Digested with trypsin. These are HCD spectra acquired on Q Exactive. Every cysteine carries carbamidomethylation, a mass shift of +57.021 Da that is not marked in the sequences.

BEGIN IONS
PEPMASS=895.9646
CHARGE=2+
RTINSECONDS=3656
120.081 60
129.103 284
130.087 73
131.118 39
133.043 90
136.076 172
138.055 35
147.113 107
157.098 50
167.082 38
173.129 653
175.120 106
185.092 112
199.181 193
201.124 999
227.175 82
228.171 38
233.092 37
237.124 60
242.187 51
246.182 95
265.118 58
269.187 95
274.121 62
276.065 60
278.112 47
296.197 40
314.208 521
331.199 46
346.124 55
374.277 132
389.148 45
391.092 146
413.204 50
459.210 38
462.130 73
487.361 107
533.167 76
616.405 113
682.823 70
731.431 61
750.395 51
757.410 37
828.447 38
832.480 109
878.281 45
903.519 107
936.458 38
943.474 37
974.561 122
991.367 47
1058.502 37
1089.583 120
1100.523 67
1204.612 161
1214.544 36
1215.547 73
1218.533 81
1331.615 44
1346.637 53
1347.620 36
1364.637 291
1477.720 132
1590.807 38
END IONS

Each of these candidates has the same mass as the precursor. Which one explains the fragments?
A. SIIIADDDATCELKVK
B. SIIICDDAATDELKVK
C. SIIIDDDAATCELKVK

Select B (SIIICDDAATDELKVK). Tally of matched b and y ions: 11 for A, 17 for B and 11 for C.

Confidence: 99%
Matched peaks:
201.124 → b2
173.129 → a2
314.208 → b3
1364.637 → y12
129.103 → y1-H2O
199.181 → int. II-CO
1204.612 → y11
391.092 → int. CDD
374.277 → y3
1477.720 → y13
974.561 → y9
1089.583 → y10
616.405 → y5
832.480 → y7
147.113 → y1
903.519 → y8
487.361 → y4
246.182 → y2
133.043 → imm C(cam)
227.175 → int. II
462.130 → int. CDDA
130.087 → y1-NH3
682.823 → y12²⁺
274.121 → int. IC
731.431 → y6
276.065 → int. CD
346.124 → int. TDE
1346.637 → y12-H2O
242.187 → int. LK
389.148 → int. ICD
296.197 → b3-H2O
1590.807 → y14
228.171 → y2-H2O
459.210 → int. TDEL
1347.620 → y12-NH3